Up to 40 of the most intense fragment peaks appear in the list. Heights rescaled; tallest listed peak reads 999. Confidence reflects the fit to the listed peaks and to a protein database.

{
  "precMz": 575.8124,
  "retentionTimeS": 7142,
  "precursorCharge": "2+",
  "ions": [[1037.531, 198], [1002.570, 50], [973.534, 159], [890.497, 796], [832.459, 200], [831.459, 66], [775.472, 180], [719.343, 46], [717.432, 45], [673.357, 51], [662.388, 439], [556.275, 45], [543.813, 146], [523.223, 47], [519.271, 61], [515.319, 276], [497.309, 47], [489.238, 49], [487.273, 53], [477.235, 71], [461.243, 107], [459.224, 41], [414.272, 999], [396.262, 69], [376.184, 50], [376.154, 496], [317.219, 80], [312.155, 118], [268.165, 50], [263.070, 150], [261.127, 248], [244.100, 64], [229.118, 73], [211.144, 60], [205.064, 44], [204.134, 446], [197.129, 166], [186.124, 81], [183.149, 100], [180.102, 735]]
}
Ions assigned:
204.134	y2 +GK
317.219	y3 +I
414.272	y4 +P
515.319	y5 +T
662.388	y6 +F
775.472	y7 +I
890.497	y8 +D
1037.531	y9 +M(ox)
519.271	y9^2+
261.127	b2 +IM(ox)
376.154	b3 +D
489.238	b4 +I
186.124	y2-H2O
396.262	y4-H2O
497.309	y5-H2O
973.534	y9-CH4SO
487.273	y9-CH4SO^2+
197.129	b2-CH4SO
312.155	b3-CH4SO
673.357	b6-CH4SO
719.343	b6-H2O
461.243	a4
543.813	precursor-CH4SO^2+
183.149	int. PI-CO
211.144	int. PI
229.118	int. DI
263.070	int. M(ox)D
268.165	int. PIG
376.184	int. DIF
477.235	int. DIFT
523.223	int. M(ox)DIF
Match: IM(ox)DIFTPIGK [confident]
Modifications: oxidation on M2 | Precursor error: -0.1 ppm | Bond coverage: 8 of 9 | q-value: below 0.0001 | Species: Chlorobaculum tepidum | Residues the ladder does not order: G9-K10

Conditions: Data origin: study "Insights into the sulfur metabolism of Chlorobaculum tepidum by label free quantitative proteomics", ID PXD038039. The sample comes from Chlorobaculum tepidum TLS. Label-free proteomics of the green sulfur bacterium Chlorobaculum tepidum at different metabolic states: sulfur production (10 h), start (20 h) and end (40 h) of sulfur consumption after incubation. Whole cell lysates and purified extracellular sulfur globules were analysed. Conditions of this sample: material: whole cell lysate; time: 40 hours post incubation. The digest was prepared with trypsin. The peptide ions were fragmented by HCD.